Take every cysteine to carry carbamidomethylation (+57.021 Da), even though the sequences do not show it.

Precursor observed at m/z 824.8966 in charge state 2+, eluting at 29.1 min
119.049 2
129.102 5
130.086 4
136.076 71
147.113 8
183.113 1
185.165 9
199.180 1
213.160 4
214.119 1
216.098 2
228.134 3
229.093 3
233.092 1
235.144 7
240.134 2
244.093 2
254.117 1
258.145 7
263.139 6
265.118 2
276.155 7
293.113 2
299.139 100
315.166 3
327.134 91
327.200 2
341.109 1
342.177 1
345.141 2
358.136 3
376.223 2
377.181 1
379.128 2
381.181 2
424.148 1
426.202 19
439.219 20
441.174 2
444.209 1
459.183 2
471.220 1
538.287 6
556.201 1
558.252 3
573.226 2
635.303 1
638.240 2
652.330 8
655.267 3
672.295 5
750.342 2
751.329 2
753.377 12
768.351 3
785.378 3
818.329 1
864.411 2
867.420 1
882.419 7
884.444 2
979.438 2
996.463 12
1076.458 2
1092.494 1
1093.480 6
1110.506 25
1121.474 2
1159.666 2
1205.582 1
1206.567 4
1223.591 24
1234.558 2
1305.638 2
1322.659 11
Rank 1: YYVLNNETNVYEK
Confidence in the match: very high
PTMs: none
Calculated mass: 1647.7781 Da
Share of listed intensity explained: 89%
Cleavages seen: 11 of 12
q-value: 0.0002
Protein: Lipoprotein (Cthe_1098, A3DEF1)
Position in protein: 166-178
Species: Acetivibrio thermocellus
Peaks accounted for: 147.113 y1, 276.155 y2, 439.219 y3, 538.287 y4, 652.330 y5, 753.377 y6, 882.419 y7, 996.463 y8, 1110.506 y9, 1223.591 y10, 1322.659 y11, 327.134 b2, 426.202 b3, 129.102 y1-H2O, 130.086 y1-NH3, 258.145 y2-H2O, 635.303 y5-NH3, 864.411 y7-H2O, 1092.494 y9-H2O, 1205.582 y10-H2O, 1206.567 y10-NH3, 1305.638 y11-NH3, 750.342 b6-NH3, 299.139 a2, 185.165 int. VL-CO, 213.160 int. VL, 214.119 int. NV, 216.098 int. TN, 228.134 int. LN, 229.093 int. NN, 235.144 int. YV-CO, 244.093 int. NE, 263.139 int. YV, 265.118 int. YE-CO, 293.113 int. YE, 315.166 int. TNV, 327.200 int. VLN, 342.177 int. LNN, 345.141 int. NET, 358.136 int. NNE, 376.223 int. YVL, 377.181 int. NVY, 444.209 int. ETNV, 459.183 int. NNET, 471.220 int. LNNE, 136.076 imm Y

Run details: Experimental condition: organism: SEM1b microbial consortium (Ruminiclostridium thermocellum, Coprothermobacter proteolyticus, Methanothermobacter thermautotrophicus and others); material: cells from culture; medium: spruce cellulose medium; time: 23 h. The digestion used trypsin. The spectra come from Q Exactive, and fragmentation was by HCD.